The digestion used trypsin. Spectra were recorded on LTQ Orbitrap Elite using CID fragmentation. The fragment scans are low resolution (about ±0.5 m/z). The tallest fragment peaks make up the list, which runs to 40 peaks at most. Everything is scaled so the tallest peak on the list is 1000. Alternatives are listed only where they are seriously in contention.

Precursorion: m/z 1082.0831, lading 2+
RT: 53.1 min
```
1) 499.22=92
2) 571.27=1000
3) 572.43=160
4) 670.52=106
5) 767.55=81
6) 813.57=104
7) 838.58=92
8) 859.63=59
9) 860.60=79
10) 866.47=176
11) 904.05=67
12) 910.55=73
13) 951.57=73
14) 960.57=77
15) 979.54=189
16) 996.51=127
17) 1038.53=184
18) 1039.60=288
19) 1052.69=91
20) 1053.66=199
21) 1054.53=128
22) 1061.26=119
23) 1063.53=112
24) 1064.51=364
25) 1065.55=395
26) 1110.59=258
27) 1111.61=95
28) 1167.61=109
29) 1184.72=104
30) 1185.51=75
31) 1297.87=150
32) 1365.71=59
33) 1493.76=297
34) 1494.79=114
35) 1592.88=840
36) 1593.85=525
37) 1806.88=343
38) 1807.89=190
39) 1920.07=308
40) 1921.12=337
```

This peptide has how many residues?
Number of residues: 21.

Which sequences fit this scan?
- LREGDPVVLMGPTGAPTDIPK	very strong, 99%

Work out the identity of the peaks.
| m/z | ion |
|---|---|
| 499.22 | y10^2 |
| 571.27 | b5 |
| 572.43 | b5+i |
| 670.52 | y6 |
| 767.55 | b7 |
| 838.58 | a8 |
| 866.47 | b8 |
| 904.05 | b18^2 |
| 951.57 | a9 |
| 960.57 | b19^2 |
| 979.54 | b9 |
| 996.51 | y10 |
| 1053.66 | y11 |
| 1054.53 | y11+i |
| 1110.59 | b10 |
| 1111.61 | b10+i |
| 1167.61 | b11 |
| 1184.72 | y12 |
| 1297.87 | y13 |
| 1365.71 | b13 |
| 1493.76 | b15 |
| 1494.79 | b15+i |
| 1592.88 | y16 |
| 1593.85 | y16+i |
| 1806.88 | b18 |
| 1807.89 | b18+i |
| 1920.07 | b19 |
| 1921.12 | b19+i |

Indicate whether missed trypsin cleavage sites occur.
1: after R2.

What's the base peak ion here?
Assignment for m/z 571.27: b5, i.e. the first 5 residues (LREGD), charge 1+.